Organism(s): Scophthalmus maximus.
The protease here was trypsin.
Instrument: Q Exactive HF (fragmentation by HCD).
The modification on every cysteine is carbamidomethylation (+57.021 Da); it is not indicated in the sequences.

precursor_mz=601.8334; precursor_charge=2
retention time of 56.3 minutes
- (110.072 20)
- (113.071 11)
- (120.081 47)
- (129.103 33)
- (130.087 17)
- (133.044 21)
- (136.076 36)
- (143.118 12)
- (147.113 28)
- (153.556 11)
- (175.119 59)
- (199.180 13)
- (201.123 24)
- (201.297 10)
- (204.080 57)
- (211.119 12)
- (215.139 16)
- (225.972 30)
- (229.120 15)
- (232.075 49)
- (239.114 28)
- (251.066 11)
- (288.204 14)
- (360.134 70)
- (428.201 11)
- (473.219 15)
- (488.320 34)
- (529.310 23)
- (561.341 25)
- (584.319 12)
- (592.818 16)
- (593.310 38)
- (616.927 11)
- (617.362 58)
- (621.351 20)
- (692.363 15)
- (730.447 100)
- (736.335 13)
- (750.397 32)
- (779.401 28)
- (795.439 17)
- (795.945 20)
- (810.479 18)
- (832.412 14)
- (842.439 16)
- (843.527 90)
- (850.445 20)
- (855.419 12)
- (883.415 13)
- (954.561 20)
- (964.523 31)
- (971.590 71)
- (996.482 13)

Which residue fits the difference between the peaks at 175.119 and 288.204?
The gap comes to 113.085. The residue that fits is leucine or isoleucine (L/I), residue mass 113.084.

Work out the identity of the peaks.
y1 +R (175.119) | y2 +I (288.204) | y4 +SL (488.320) | y5 +E (617.362) | y6 +L (730.447) | y7 +L (843.527) | y8 +Q (971.590) | b2 +CA (232.075) | b3 +Q (360.134) | b4 +L (473.219) | y8-NH3 (954.561) | a1 (133.044) | a2 (204.080) | int. SL (201.123)

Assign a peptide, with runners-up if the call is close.
CAQLLESLIR
Confidence in the match: 0.99
Close rivals: n/a